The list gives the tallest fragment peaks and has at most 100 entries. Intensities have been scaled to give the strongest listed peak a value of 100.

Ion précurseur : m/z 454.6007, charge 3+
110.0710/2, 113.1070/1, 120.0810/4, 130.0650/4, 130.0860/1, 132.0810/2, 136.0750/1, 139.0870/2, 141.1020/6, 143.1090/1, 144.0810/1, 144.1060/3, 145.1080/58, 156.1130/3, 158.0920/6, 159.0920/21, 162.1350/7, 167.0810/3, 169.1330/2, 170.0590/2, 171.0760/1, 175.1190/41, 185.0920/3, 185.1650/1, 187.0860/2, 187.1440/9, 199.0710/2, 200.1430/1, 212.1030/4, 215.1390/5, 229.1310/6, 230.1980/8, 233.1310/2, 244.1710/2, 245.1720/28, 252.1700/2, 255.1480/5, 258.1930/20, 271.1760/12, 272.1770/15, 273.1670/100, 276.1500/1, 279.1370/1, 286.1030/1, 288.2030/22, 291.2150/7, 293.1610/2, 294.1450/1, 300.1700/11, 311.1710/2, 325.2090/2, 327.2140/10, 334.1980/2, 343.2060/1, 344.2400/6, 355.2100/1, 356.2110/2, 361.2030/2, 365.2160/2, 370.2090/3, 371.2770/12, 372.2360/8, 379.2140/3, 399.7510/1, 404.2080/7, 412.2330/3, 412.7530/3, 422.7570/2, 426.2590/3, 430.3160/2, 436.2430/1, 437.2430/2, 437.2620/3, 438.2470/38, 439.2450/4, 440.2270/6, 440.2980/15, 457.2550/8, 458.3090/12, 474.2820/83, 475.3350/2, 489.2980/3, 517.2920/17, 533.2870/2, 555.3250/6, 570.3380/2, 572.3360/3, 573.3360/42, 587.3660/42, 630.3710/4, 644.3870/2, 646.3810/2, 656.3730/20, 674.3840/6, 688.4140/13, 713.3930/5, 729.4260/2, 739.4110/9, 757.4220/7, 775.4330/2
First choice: [iTRAQ4plex]-ILSDTTLWLR (0.99)
Mods: an iTRAQ 4-plex tag on the N-terminus; Precursor error: -2.5 ppm; Intensity explained: 57%; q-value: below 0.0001; Source protein: Pyridoxal-dependent decarboxylase domain-containing protein 1 (Pdxdc1, Q99K01); Residues: 117-126; Organism: Mus musculus; Neutral mass: 1360.780 Da; Order taken from the database: none
Fragment annotation:
474.2820 y3
145.1080 whole tag
587.3660 y4
573.3360 b4
175.1190 y1
288.2030 y2
159.0920 imm. W
656.3730 b5-H2O
258.1930 b1
272.1770 internal LW-CO
440.2980 b3-H2O
688.4140 y5
458.3090 b3
371.2770 b2
271.1760 y2-NH3
300.1700 internal LW
187.1440 internal TL-CO
230.1980 a1
457.2550 y3-NH3
757.4220 b6-H2O
229.1310 y3-NH3++
674.3840 b5
555.3250 b4-H2O
158.0920 y1-NH3
215.1390 internal TL
430.3160 a3
775.4330 b6
570.3380 y4-NH3

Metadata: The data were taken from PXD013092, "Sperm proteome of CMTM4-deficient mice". This sample is of Mus musculus origin. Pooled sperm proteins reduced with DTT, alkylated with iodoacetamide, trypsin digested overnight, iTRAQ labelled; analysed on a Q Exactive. Sample conditions: material: sperm; itraq mix: Cmtm4 knockout and wild type. Digested with trypsin. Measured on Q Exactive.